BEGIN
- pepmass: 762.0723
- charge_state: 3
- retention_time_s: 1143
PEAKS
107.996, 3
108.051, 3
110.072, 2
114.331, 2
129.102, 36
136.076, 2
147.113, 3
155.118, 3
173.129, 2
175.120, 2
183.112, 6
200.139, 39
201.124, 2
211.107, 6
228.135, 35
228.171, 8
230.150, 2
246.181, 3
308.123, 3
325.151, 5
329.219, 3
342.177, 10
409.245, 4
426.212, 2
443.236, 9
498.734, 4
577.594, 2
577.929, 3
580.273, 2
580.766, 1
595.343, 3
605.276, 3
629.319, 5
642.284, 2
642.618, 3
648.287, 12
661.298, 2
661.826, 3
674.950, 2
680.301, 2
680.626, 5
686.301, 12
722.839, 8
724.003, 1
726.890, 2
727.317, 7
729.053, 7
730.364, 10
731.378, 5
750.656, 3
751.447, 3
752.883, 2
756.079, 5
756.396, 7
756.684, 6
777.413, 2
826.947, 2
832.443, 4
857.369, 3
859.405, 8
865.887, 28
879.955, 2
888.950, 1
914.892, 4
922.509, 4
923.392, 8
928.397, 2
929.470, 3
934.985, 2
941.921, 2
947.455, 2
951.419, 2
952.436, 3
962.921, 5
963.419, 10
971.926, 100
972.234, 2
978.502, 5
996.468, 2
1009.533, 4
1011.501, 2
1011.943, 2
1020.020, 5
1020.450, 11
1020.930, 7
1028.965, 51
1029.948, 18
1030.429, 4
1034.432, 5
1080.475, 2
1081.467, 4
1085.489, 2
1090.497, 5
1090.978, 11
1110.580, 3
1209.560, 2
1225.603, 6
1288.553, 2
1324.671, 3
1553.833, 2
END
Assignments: y1 at 147.113, y2 at 246.181, y3 at 409.245, y5 at 595.343, y9 at 922.509, y10 at 1009.533, y11 at 1110.580, y12 at 1225.603, y13 at 1324.671, y14^2 at 726.890, y15 at 1553.833, y15^2 at 777.413, y16^2 at 826.947, y18^2 at 934.985, y19^2 at 978.502, y21^3 at 729.053, b2 at 228.171, b3 at 329.219, b8 at 832.443, b18^2 at 888.950, b20^2 at 1020.020, y1-H2O at 129.102, b18-H2O^2 at 879.955, b20-NH3^2 at 1011.501, parent-NH3^3 at 756.396, imm. Y at 136.076
Interpretation: VKTSSEVTKVDTSGNGVSVYVK [0.90]
Chemical formula: C98H166N26O36 | Calculated monoisotopic mass: 2283.1958 Da | Matched intensity: 18% | Source protein: Dihydrolipoyl dehydrogenase (Celly_0193, F0RGK3) | Residues: 230-251 | Species: Cellulophaga lytica
Looks chimeric with: NLNPDGNDREYHETWPNGR, charge 3, m/z 762.01; its peaks: y1 at 175.120, b2 at 228.135, b3 at 342.177, y4 at 443.236, y5 at 629.319, y6 at 730.364, y7 at 859.405, y8 at 996.468, b11 at 1288.553

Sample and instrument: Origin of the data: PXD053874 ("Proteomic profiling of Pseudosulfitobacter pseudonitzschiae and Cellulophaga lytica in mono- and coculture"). The study's record names Cellulophaga lytica and Pseudosulfitobacter pseudonitzschiae. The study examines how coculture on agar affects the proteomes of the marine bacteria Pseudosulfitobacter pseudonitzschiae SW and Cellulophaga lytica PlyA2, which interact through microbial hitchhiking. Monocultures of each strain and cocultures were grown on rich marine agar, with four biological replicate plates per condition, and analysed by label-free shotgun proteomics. Sample details: material: cells from agar colonies; medium: RMAR agar (1.2% agar). Proteins were digested with trypsin. Instrument: Orbitrap Exploris 480; fragmentation: HCD.